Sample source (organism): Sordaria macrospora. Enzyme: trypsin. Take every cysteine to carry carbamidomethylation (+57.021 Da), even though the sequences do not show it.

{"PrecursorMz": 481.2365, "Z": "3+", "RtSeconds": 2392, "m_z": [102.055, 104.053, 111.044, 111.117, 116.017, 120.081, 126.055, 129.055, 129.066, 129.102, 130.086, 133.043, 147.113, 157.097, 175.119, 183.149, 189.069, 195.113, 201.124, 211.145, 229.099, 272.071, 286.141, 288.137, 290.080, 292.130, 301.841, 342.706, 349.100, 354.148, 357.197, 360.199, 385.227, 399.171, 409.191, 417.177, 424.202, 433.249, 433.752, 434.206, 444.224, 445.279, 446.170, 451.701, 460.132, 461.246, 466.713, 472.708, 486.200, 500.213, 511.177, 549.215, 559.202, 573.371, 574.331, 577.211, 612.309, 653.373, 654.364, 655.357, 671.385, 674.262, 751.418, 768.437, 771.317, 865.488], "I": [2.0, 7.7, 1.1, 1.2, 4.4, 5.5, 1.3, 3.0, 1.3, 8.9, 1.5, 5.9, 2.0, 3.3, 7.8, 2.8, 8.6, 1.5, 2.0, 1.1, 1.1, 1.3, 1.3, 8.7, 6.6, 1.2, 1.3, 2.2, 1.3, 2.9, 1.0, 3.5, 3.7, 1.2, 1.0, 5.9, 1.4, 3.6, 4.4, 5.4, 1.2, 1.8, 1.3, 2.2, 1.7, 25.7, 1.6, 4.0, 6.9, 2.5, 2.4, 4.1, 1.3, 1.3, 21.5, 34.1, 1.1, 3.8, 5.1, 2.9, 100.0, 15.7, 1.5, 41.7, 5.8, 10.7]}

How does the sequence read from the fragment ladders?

The 3+ precursor at m/z 481.2365 corresponds to a neutral mass of 1440.688 Da.

y ladder (C-terminus first), start = water + proton (19.018):
y1 175.119: +156.101 = R
y3 360.199: +185.080 = a gap consistent with A + N, or G + Q
y4 461.246: +101.047 = T
y5 574.331: +113.085 = L/I
y6 671.385: +97.054 = P
y7 768.437: +97.052 = P
y8 865.488: +97.051 = P
From the last y ion to the whole peptide (MH+): 576.21 = unidentified residues

Start at 1.007 (a proton) and follow the b series from the N-terminus:
b2 189.069: +188.062 = a gap consistent with G + M, or S + T
b3 288.137: +99.068 = V
b4 417.177: +129.040 = E
b5 577.211: +160.034 = C(+57.02)
b6 674.262: +97.051 = P
b7 771.317: +97.055 = P

Partial sequence: [188.062]VECPPPLT[185.080]R. Read L as L or I.

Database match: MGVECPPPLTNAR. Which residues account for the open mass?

188.062 Da is MG, whose residues add up to 188.062.
185.080 Da is NA, whose residues add up to 185.080.
Peptide mass: 1440.685 Da (calculated).

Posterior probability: 99%
Assigned peaks:
- y1, 175.119
- y3, 360.199
- y4, 461.246
- y5, 574.331
- y6, 671.385
- y7, 768.437
- y8, 865.488
- y8^2+, 433.249
- b2, 189.069
- b3, 288.137
- b4, 417.177
- b5, 577.211
- b6, 674.262
- b7, 771.317
- y4-17, 444.224
- y6-18, 653.373
- b4-18, 399.171
- b5-18, 559.202
- a5, 549.215
- int GV-28, 129.102
- int GV, 157.097
- int PL-28, 183.149
- int PP, 195.113
- int PL, 211.145
- int EC-18, 272.071
- int GVE, 286.141
- int EC, 290.080
- int GVEC, 446.170
- int VECP, 486.200
- immonium E, 102.055
- immonium M, 104.053
- immonium C(cam), 133.043